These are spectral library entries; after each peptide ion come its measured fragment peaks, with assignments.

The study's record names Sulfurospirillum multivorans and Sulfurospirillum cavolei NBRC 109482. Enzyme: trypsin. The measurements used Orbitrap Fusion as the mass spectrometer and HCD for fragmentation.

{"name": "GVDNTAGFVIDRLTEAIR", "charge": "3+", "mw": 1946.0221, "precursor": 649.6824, "mz_array": [110.07, 120.08, 129.10, 130.09, 136.08, 147.11, 157.10, 159.09, 173.09, 173.13, 173.45, 175.12, 185.06, 185.13, 185.17, 199.18, 201.12, 202.08, 215.10, 216.10, 217.13, 221.13, 230.08, 245.13, 249.12, 251.15, 260.20, 266.12, 272.12, 313.11, 328.17, 331.12, 341.15, 346.18, 359.24, 361.19, 364.23, 376.72, 384.15, 386.17, 407.27, 416.72, 429.76, 442.19, 452.18, 458.23, 469.20, 470.19, 487.21, 487.28, 495.20, 508.31, 515.29, 540.24, 541.23, 543.82, 553.64, 571.31, 585.98, 589.33, 591.98, 593.35, 627.85, 637.63, 643.68, 655.38, 666.89, 694.33, 695.40, 702.42, 713.02, 721.36, 730.92, 740.36, 743.90, 752.44, 769.72, 772.43, 778.38, 781.44, 786.43, 793.40, 829.46, 829.95, 831.75, 838.46, 842.92, 858.52, 878.46, 886.97, 887.46, 895.97, 901.46, 903.42, 905.49, 956.52, 1004.56, 1069.60, 1102.59, 1168.67], "intensity_array": [15, 11, 100, 4, 7, 6, 32, 4, 2, 7, 6, 14, 2, 2, 3, 7, 4, 2, 2, 3, 3, 2, 7, 2, 3, 2, 4, 2, 9, 5, 2, 5, 3, 2, 9, 2, 5, 8, 2, 2, 3, 2, 23, 3, 3, 2, 2, 3, 3, 2, 2, 9, 4, 2, 3, 9, 2, 3, 2, 3, 3, 13, 4, 5, 3, 7, 14, 3, 76, 3, 6, 4, 82, 2, 2, 10, 4, 5, 2, 38, 2, 2, 8, 15, 3, 38, 2, 3, 5, 15, 42, 94, 3, 3, 2, 3, 4, 5, 2, 2], "assignment": ["", "imm(F)", "a(2)", "", "", "", "b(2)", "", "internal TA", "", "", "y(1)", "", "internal AI", "", "", "", "internal DN-CO", "internal VD", "internal NT", "", "", "internal DN", "", "", "", "", "", "b(3)", "internal DNT-H2O", "", "internal DNT", "", "", "y(3)", "", "", "", "", "b(4)", "", "", "y(7)²⁺", "", "", "", "b(5)-H2O", "b(5)-NH3", "b(5)", "y(8)²⁺", "", "", "", "b(6)-H2O", "b(6)-NH3", "y(9)²⁺", "", "", "", "y(5)", "", "y(10)²⁺", "", "", "parent-H2O³⁺", "", "y(11)²⁺", "", "y(12)²⁺", "y(6)", "", "", "y(13)²⁺", "", "", "", "", "y(14)-H2O²⁺", "", "y(14)²⁺", "", "", "y(15)-H2O²⁺", "y(15)-NH3²⁺", "", "y(15)²⁺", "", "y(7)", "b(17)-NH3²⁺", "b(17)²⁺", "y(16)-NH3²⁺", "y(16)²⁺", "", "", "", "y(8)-NH3", "", "y(9)-NH3", "", "y(10)-NH3"]}
Match probability: 99%

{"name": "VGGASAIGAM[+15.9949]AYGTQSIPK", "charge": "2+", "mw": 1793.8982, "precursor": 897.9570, "mz_array": [110.07, 120.08, 129.10, 136.08, 147.11, 147.90, 147.91, 147.91, 157.13, 175.12, 178.05, 201.12, 214.12, 226.15, 230.11, 233.16, 240.13, 244.17, 255.11, 257.16, 273.12, 282.18, 285.16, 287.13, 288.20, 311.17, 326.15, 344.16, 353.22, 354.18, 357.25, 368.19, 372.19, 380.19, 382.21, 397.21, 397.22, 398.20, 405.20, 415.23, 425.21, 429.24, 439.23, 443.22, 444.28, 457.24, 467.26, 493.28, 511.29, 526.25, 528.32, 538.30, 556.31, 642.29, 654.35, 665.30, 666.36, 670.28, 672.36, 673.39, 696.85, 730.41, 732.78, 756.37, 783.36, 784.37, 793.36, 804.87, 805.37, 846.43, 847.44, 861.91, 888.42, 893.47, 947.43, 964.51, 978.44, 996.45, 1009.49, 1010.50, 1029.48, 1047.55, 1111.55, 1118.59, 1122.58, 1123.58, 1124.59, 1175.61, 1182.58, 1221.59, 1239.60, 1259.64, 1260.64, 1261.64, 1288.69, 1312.57, 1352.69, 1423.73, 1446.76, 1506.66], "intensity_array": [5, 6, 17, 7, 7, 5, 7, 5, 5, 13, 5, 5, 10, 9, 4, 6, 5, 67, 7, 9, 6, 4, 11, 4, 45, 9, 14, 22, 4, 25, 5, 4, 6, 6, 4, 6, 6, 9, 4, 11, 22, 6, 7, 30, 7, 14, 6, 4, 5, 5, 9, 11, 11, 5, 7, 4, 4, 10, 100, 6, 4, 16, 5, 4, 8, 9, 4, 4, 11, 9, 9, 4, 12, 15, 4, 16, 7, 4, 18, 22, 4, 7, 14, 5, 6, 9, 9, 29, 11, 4, 67, 4, 5, 7, 9, 4, 14, 6, 4, 11], "assignment": ["", "", "a(2)", "imm(Y)", "y(1)", "", "", "", "", "", "", "", "b(3)", "y(2)-H2O", "internal ASA", "", "", "y(2)", "", "a(4)", "internal GGAS", "", "b(4)", "internal GTQ", "", "", "", "", "", "b(5)-H2O", "y(3)", "", "b(5)", "", "", "", "", "", "", "a(6)", "b(6)-H2O", "", "", "b(6)", "y(4)", "", "", "", "", "", "a(7)", "b(7)-H2O", "b(7)", "", "", "", "b(9)-H2O", "", "", "y(6)", "", "y(7)", "", "", "", "", "", "", "", "", "", "", "", "y(8)", "", "y(9)", "", "", "", "", "", "y(10)-CH4SO", "y(10)", "y(11)-CH4SO", "", "", "", "y(12)-CH4SO", "y(11)", "y(12)-H2O", "y(12)", "", "", "", "y(13)-CH4SO", "", "y(13)", "y(14)", "y(15)-CH4SO", ""]}
Match probability: 99%

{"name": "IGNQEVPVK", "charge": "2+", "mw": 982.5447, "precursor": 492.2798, "mz_array": [110.07, 129.10, 130.09, 132.08, 136.08, 143.12, 147.11, 157.13, 159.08, 169.13, 171.11, 172.07, 173.13, 173.45, 175.12, 187.11, 187.14, 197.13, 201.12, 215.14, 226.08, 226.12, 226.16, 233.09, 240.13, 243.11, 244.09, 244.13, 244.17, 246.18, 250.12, 251.10, 258.11, 262.14, 276.17, 279.10, 283.10, 285.16, 296.09, 300.13, 302.18, 325.22, 341.20, 343.23, 355.13, 357.18, 369.20, 372.15, 377.20, 389.71, 390.20, 391.19, 392.11, 395.12, 396.19, 407.23, 412.15, 413.21, 429.17, 442.30, 466.19, 471.22, 480.21, 483.22, 483.77, 490.26, 494.19, 500.25, 508.20, 510.23, 511.22, 525.23, 528.24, 539.26, 542.26, 545.29, 553.33, 571.35, 577.29, 596.30, 624.30, 641.33, 681.39, 682.38, 688.33, 699.40, 706.34, 709.39, 724.36, 740.38, 770.38, 782.35, 796.42, 800.27, 813.45, 853.44, 869.38, 870.47, 871.31, 881.44], "intensity_array": [6, 26, 12, 3, 15, 10, 30, 2, 2, 8, 19, 3, 3, 3, 8, 8, 11, 11, 3, 4, 4, 2, 2, 2, 2, 6, 2, 2, 2, 8, 4, 30, 4, 2, 15, 5, 3, 7, 2, 3, 5, 3, 2, 100, 2, 4, 3, 6, 3, 7, 4, 3, 2, 3, 2, 3, 6, 2, 10, 22, 2, 4, 2, 2, 2, 2, 3, 3, 3, 2, 5, 3, 8, 2, 4, 2, 4, 17, 14, 3, 3, 5, 3, 8, 4, 12, 16, 2, 2, 2, 2, 4, 4, 2, 21, 21, 8, 94, 2, 6], "assignment": ["", "y(1)-H2O", "y(1)-NH3", "", "", "a(2)", "y(1)", "", "", "internal VP-CO", "b(2)", "internal GN", "", "", "", "", "", "internal VP", "", "", "", "", "", "", "", "internal NQ", "", "", "", "y(2)", "", "", "internal QE", "", "", "", "", "b(3)", "", "internal GNQ", "", "y(3)-H2O", "y(6)-H2O²⁺", "y(3)", "", "internal QEV", "", "internal NQE", "", "", "", "", "", "", "b(4)-NH3", "y(7)²⁺", "", "b(4)", "internal GNQE", "y(4)", "", "internal NQEV", "", "", "parent-NH3²⁺", "", "", "", "", "", "", "b(5)-NH3", "", "", "b(5)", "", "y(5)-H2O", "y(5)", "", "", "b(6)-NH3", "b(6)", "y(6)-H2O", "y(6)-NH3", "", "y(6)", "", "", "", "", "", "", "y(7)-NH3", "", "y(7)", "y(8)-NH3", "", "y(8)", "", ""]}
Match probability: 99%

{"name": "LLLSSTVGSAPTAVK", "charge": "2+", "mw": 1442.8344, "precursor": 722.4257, "mz_array": [122.73, 129.10, 130.09, 141.10, 147.11, 173.13, 173.45, 183.11, 199.18, 201.12, 213.16, 227.18, 240.10, 246.18, 252.13, 258.11, 269.19, 270.15, 288.16, 295.24, 296.20, 314.21, 317.22, 326.24, 339.17, 340.26, 341.22, 353.18, 357.18, 365.22, 369.21, 371.19, 375.19, 382.27, 383.23, 389.20, 397.25, 399.30, 401.24, 409.28, 410.20, 418.27, 427.29, 440.25, 452.25, 456.76, 460.28, 466.27, 467.23, 468.32, 470.26, 478.30, 484.28, 485.24, 488.27, 491.27, 496.31, 497.31, 500.28, 502.29, 509.27, 514.32, 515.32, 527.28, 554.26, 556.31, 565.34, 566.29, 572.27, 579.35, 583.35, 584.31, 586.36, 591.33, 597.36, 600.34, 601.36, 615.37, 667.34, 673.39, 678.42, 686.83, 696.43, 712.40, 730.41, 829.48, 912.52, 930.53, 964.51, 981.54, 999.55, 1017.56, 1031.53, 1068.57, 1086.58, 1104.59, 1181.66, 1199.67, 1217.68, 1275.60], "intensity_array": [1, 3, 3, 2, 8, 4, 2, 2, 66, 13, 1, 97, 1, 6, 5, 3, 3, 12, 3, 3, 6, 7, 4, 2, 2, 14, 2, 4, 4, 2, 5, 6, 2, 3, 7, 2, 2, 2, 3, 6, 1, 2, 9, 2, 4, 2, 2, 3, 4, 1, 5, 2, 5, 3, 3, 3, 3, 2, 3, 2, 2, 2, 43, 1, 2, 1, 5, 5, 1, 4, 5, 5, 14, 3, 4, 1, 3, 2, 2, 17, 3, 3, 3, 3, 100, 41, 2, 30, 2, 3, 3, 34, 1, 5, 4, 59, 2, 3, 28, 2], "assignment": ["", "y(1)-H2O", "y(1)-NH3", "", "y(1)", "internal LS-CO", "", "internal LS-H2O", "a(2)", "internal LS", "", "b(2)", "", "y(2)", "internal APT-H2O", "", "", "internal APT", "internal LSS", "", "internal LLS-H2O", "internal LLS", "y(3)", "", "", "b(3)", "", "", "internal SAPT", "", "internal PTAV", "", "internal SSTV", "", "", "internal LSST", "", "a(4)", "y(4)-NH3", "b(4)-H2O", "", "y(4)", "b(4)", "", "", "y(10)-H2O²⁺", "", "", "", "", "", "", "", "", "", "", "b(5)-H2O", "y(5)-H2O", "y(11)-H2O²⁺", "", "", "b(5)", "y(5)", "", "", "", "", "", "", "", "", "", "y(6)", "", "b(6)-H2O", "y(13)-H2O²⁺", "", "b(6)", "", "y(7)", "", "", "b(7)-H2O", "y(8)-H2O", "y(8)", "y(9)", "y(10)-H2O", "y(10)", "", "", "y(11)-H2O", "y(11)", "", "", "y(12)-H2O", "y(12)", "", "y(13)-H2O", "y(13)", ""]}
Match probability: 99%